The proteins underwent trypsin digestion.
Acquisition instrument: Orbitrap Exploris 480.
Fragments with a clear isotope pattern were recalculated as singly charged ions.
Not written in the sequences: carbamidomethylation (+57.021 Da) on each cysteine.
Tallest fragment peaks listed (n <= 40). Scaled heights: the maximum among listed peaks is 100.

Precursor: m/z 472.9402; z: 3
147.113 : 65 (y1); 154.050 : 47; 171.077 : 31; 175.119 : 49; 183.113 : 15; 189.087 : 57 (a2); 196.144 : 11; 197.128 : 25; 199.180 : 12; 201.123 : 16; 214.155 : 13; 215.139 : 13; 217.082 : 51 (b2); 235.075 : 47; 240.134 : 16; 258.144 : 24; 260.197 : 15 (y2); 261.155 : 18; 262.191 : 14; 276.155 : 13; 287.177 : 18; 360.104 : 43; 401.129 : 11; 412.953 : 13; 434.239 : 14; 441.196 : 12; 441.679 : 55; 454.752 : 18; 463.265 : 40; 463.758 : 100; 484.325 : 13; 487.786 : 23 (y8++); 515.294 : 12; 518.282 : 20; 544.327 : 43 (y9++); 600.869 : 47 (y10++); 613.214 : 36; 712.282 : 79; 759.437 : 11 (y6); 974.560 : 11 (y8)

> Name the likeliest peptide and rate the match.
SEILSKKQNELK - 99%